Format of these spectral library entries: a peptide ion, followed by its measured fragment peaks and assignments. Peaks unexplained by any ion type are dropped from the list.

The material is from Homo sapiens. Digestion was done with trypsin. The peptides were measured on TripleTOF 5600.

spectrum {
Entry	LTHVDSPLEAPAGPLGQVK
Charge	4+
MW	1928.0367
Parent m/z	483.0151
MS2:
653.324; 100.0 b6
431.268; 99.4 y4
433.760; 99.1 y9(2+)
86.098; 82.7 Imm-L/I
544.355; 77.4 y5
698.426; 73.1 y7
532.272; 58.3 b10(2+)
635.323; 54.5 b6-H2O
321.203; 52.3 y6(2+)
641.387; 48.9 y6
375.696; 39.1 b7(2+)
1063.540; 37.6 b10
469.277; 37.6 y10(2+)
863.474; 35.8 b8
496.762; 35.4 b9(2+)
992.519; 31.7 b9
866.516; 30.1 y9
102.055; 22.1 Imm-E
580.800; 20.5 b11(2+)
396.228; 20.3 int. PLGQ
566.288; 20.3 b5
}
ID confidence: 99%

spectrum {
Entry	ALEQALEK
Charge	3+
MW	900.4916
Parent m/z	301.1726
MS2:
389.241; 100.0 y3
276.156; 49.9 y2
258.146; 49.4 y2-H2O
442.232; 42.4 b4
86.097; 32.0 Imm-L/I
513.269; 29.2 b5
460.275; 25.0 y4
185.130; 21.6 b2
314.172; 20.7 b3
129.102; 12.0 y1-H2O
147.112; 11.5 y1
157.131; 11.3 a2
258.108; 11.0 int. EQ
195.122; 9.0 y3(2+)
240.098; 8.2 int. EQ-H2O
295.500; 7.7 p-NH3(3+)
496.243; 7.1 b5-NH3
415.739; 6.2 y7(2+)
84.082; 5.5 Imm-K-NH3
130.084; 5.2 y1-NH3
230.642; 4.6 y4(2+)
350.672; 4.3 y6-NH3(2+)
}
ID confidence: 99%

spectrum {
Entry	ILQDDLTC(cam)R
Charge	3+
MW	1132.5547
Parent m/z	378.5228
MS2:
436.198; 100.0 y3
585.284; 44.1 b5
335.149; 28.7 y2
86.099; 21.2 Imm-L/I
359.118; 12.0 int. QDD
549.281; 11.0 y4
199.184; 10.7 a2
175.119; 9.4 y1
227.173; 7.3 b2
355.231; 7.3 b3
372.521; 6.8 p-H2O(3+)
761.327; 6.6 y6-H2O
445.193; 4.7 y7-H2O(2+)
501.726; 4.4 y8-H2O(2+)
470.258; 4.0 b4
779.324; 3.5 y6
218.598; 3.3 y3(2+)
889.375; 3.0 y7-H2O
}
ID confidence: 99%

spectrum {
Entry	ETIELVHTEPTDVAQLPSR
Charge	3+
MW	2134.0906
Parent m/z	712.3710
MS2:
671.385; 100.0 y6
472.291; 66.8 y4
359.209; 54.9 y3
600.334; 35.6 y5
770.448; 32.4 y7
885.479; 29.5 y8
1034.525; 25.4 b9-H2O
1347.654; 25.3 b12-H2O
896.482; 22.2 y16(2+)
213.085; 20.6 b2-H2O
1365.671; 18.9 b12
342.180; 18.2 y3-NH3
1052.521; 17.2 b9
296.124; 16.0 int. PTD-H2O
1313.691; 15.8 y12
455.219; 14.8 b4-H2O
667.372; 14.2 b6-H2O
243.133; 13.4 int. IE
1450.743; 13.1 y13
314.136; 12.8 int. PTD
86.096; 12.6 Imm-L/I
356.221; 12.0 int. IEL
654.363; 11.8 y6-NH3
804.427; 11.1 b7-H2O
725.865; 11.0 y13(2+)
473.222; 11.0 b4
203.102; 10.9 a2
986.519; 10.2 y9
822.945; 10.1 y15-H2O(2+)
239.114; 9.6 int. HT
}
ID confidence: 99%